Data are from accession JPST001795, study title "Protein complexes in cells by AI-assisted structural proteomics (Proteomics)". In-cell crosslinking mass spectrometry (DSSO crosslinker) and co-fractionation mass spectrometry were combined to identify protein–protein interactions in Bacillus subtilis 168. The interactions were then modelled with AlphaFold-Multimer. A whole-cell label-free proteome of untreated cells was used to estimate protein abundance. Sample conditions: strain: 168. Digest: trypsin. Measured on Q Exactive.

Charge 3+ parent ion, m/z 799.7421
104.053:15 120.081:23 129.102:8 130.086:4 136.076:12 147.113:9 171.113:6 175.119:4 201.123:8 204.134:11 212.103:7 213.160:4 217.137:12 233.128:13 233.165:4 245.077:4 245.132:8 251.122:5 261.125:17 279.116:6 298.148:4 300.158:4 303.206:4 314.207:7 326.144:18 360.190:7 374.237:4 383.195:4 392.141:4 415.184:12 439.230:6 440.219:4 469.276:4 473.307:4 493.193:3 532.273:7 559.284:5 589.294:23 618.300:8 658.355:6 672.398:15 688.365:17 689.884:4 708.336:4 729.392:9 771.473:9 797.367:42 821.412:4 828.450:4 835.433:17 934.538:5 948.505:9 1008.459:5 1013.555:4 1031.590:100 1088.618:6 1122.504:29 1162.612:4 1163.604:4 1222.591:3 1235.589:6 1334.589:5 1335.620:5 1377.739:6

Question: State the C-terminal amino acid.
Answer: The residue is lysine (K).

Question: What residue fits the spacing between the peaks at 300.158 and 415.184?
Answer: Gap: 115.026 | Match: aspartate (D) | Residue mass: 115.027

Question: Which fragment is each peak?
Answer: y(1) +K at 147.113; y(2) +G at 204.134; y(3) +V at 303.206; y(4) +A at 374.237; y(5) +V at 473.307; y(7) +AQ at 672.398; y(8) +V at 771.473; y(9) +Y at 934.538; y(10) +P at 1031.590; y(11) +M at 1162.612; b(2) +IG at 171.113; b(3) +E at 300.158; b(4) +D at 415.184; b(8) at 797.367; b(10) +PN at 1008.459; b(11) +N at 1122.504; b(12) +L at 1235.589; y(1)-H2O at 129.102; y(1)-NH3 at 130.086; int(PN) at 212.103; int(LM-CO) at 217.137; int(PY-CO) at 233.128; int(ED) at 245.077; int(LM) at 245.132; int(PY) at 261.125; int(PNN) at 326.144; int(PYV) at 360.190; int(PN[Deamidated]GI) at 383.195; int(IPNN) at 439.230; int(PYVAQ) at 559.284; int(PYVAQV) at 658.355; M immonium at 104.053; Y immonium at 136.076

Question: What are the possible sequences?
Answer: {"IGEDPN[Deamidated]GIPNNLMPYVAQVAVGK": "probable"}

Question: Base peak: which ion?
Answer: The peak at m/z 1031.590 comes from y(10), that is, the last 10 residues (PYVAQVAVGK), charge 1+.

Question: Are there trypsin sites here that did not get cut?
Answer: No, none.

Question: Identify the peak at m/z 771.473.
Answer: For m/z 771.473, the assignment is y(8): the last 8 residues (VAQVAVGK), charge 1+.

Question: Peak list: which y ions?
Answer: y1, y2, y3, y4, y5, y7, y8, y9, y10 and y11.